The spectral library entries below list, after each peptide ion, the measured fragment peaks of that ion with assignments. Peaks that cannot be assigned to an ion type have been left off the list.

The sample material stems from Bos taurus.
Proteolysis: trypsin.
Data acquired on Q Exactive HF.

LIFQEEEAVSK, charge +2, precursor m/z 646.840
Masse 101.071 Int. 16 Q immonium / Masse 102.055 Int. 16 E immonium / Masse 120.081 Int. 55 F immonium / Masse 129.103 Int. 28 y1-H2O / Masse 147.113 Int. 9 y1
Masse 199.181 Int. 100 a2 / Masse 227.176 Int. 50 b2 / Masse 234.145 Int. 26 y2 / Masse 276.134 Int. 24 int FQ / Masse 404.250 Int. 18 y4
Masse 525.248 Int. 12 y9-NH3^2+ / Masse 533.757 Int. 9 y9^2+ / Masse 662.332 Int. 13 y6 / Masse 791.371 Int. 42 y7 / Masse 902.404 Int. 20 y8-NH3
Masse 919.438 Int. 17 y8 / Masse 1066.505 Int. 55 y9
ID confidence: almost certain

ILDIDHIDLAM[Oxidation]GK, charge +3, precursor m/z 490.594
Masse 110.072 Int. 26 H immonium / Masse 129.103 Int. 40 y1-H2O / Masse 130.086 Int. 15 y1-NH3 / Masse 147.113 Int. 20 y1 / Masse 186.124 Int. 14 y2-H2O
Masse 199.181 Int. 100 a2 / Masse 204.135 Int. 15 y2 / Masse 227.175 Int. 17 b2 / Masse 351.167 Int. 8 y3 / Masse 366.177 Int. 10 int IDH
Masse 450.735 Int. 13 y8^2+ / Masse 481.204 Int. 15 int DIDH / Masse 508.245 Int. 14 y9^2+ / Masse 564.786 Int. 10 y10^2+ / Masse 565.288 Int. 11 y10^2+ M+1
Masse 586.318 Int. 10 y6-CH4SO / Masse 590.304 Int. 22 y11-CH4SO^2+ / Masse 622.302 Int. 29 y11^2+ / Masse 622.802 Int. 37 y11^2+ M+1 / Masse 646.848 Int. 29 y12-CH4SO^2+
Masse 650.317 Int. 16 y6 / Masse 678.847 Int. 23 y12^2+ / Masse 763.400 Int. 11 y7
ID confidence: almost certain

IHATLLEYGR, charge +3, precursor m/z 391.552
Masse 84.045 Int. 8 E-H2O immonium / Masse 86.097 Int. 100 L/I immonium / Masse 102.055 Int. 13 E immonium / Masse 110.071 Int. 10 H immonium / Masse 112.087 Int. 3 R-NH3 immonium
Masse 136.075 Int. 13 Y immonium / Masse 158.092 Int. 3 y1-NH3 / Masse 175.119 Int. 20 y1 / Masse 209.103 Int. 3 int HA / Masse 215.114 Int. 2 y2-NH3
Masse 232.140 Int. 9 y2 / Masse 243.134 Int. 3 int LE / Masse 251.150 Int. 6 b2 / Masse 322.186 Int. 3 b3 / Masse 395.203 Int. 23 y3
Masse 405.224 Int. 8 b4-H2O / Masse 423.236 Int. 8 b4 / Masse 506.235 Int. 11 y4-H2O / Masse 508.320 Int. 5 a5 / Masse 518.307 Int. 7 b5-H2O
Masse 524.246 Int. 25 y4 / Masse 536.318 Int. 12 b5 / Masse 637.329 Int. 3 y5
ID confidence: almost certain

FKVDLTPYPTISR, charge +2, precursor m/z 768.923
Masse 120.081 Int. 11 F immonium / Masse 136.076 Int. 18 Y immonium / Masse 175.119 Int. 8 y1 / Masse 276.170 Int. 29 b2 / Masse 328.186 Int. 4 int VDL
Masse 357.228 Int. 5 b3-H2O / Masse 375.240 Int. 23 b3 / Masse 429.237 Int. 5 int VDLT / Masse 459.257 Int. 32 y4-NH3 / Masse 490.265 Int. 11 b4
Masse 573.333 Int. 12 y5 / Masse 603.347 Int. 11 b5 / Masse 686.387 Int. 10 b6-H2O / Masse 687.365 Int. 4 b6-NH3 / Masse 695.384 Int. 6 y12^2+
Masse 704.396 Int. 14 b6 / Masse 833.450 Int. 100 y7 / Masse 934.500 Int. 45 y8 / Masse 1047.583 Int. 24 y9 / Masse 1162.614 Int. 37 b10
Masse 1261.678 Int. 39 y11
ID confidence: almost certain